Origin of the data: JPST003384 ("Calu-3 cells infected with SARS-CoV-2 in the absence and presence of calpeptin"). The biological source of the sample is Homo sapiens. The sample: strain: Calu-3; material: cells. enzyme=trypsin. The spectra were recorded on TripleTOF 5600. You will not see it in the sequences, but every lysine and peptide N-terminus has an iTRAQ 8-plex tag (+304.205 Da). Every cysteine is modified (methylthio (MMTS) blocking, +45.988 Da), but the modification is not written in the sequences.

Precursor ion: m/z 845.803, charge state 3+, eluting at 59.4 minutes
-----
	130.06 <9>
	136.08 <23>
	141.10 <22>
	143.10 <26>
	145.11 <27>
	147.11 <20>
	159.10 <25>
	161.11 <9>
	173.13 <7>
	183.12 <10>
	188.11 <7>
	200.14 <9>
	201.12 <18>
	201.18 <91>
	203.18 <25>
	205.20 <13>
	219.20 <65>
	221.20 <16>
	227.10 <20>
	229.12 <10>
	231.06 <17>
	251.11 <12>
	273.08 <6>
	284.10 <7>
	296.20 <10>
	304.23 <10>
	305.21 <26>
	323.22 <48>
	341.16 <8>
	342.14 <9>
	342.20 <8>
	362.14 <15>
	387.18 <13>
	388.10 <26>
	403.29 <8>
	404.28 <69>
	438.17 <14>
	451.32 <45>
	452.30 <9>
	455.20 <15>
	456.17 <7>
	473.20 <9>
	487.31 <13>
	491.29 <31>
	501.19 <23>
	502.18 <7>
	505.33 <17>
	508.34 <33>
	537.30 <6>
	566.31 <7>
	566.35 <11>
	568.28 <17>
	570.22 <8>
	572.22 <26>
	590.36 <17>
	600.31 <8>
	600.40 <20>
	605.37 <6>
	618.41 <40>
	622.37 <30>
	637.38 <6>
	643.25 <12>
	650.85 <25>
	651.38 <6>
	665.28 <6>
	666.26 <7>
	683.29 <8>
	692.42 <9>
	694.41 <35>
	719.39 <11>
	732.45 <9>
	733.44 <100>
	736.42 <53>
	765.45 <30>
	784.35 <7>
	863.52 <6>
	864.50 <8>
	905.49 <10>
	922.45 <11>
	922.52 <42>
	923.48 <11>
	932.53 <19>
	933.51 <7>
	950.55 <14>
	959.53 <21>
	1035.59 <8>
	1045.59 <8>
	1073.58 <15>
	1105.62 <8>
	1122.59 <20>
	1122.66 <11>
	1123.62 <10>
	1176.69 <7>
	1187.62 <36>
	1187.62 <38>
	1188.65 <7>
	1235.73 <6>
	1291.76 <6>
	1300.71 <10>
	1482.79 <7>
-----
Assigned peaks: [(451.32, "y1"), (508.34, "y2"), (622.37, "y3"), (736.42, "y4"), (922.52, "y5"), (1035.59, "y6"), (404.28, "b1"), (505.33, "b2"), (618.41, "b3"), (733.44, "b4"), (959.53, "b6"), (1073.58, "b7"), (1187.62, "b8"), (1300.71, "b9"), (605.37, "y3-NH3"), (719.39, "y4-NH3"), (905.49, "y5-NH3"), (600.40, "b3-H2O"), (1482.79, "b11-H2O"), (1045.59, "a7"), (456.17, "DPEN internal"), (568.28, "PENNL internal"), (305.21, "tag ion")]
Match: VTIDPENNLISIWNNGK (near certain, 99%)
Modifications: only the fixed ones; Formula: C99[13C]14H183N29[15N]2O34; Matched intensity: 34%; Backbone bonds with an ion: 14 of 16; From protein: DNA topoisomerase 2-alpha (TOP2A, P11388); Species: Homo sapiens; Precursor neutral mass: 2534.387 Da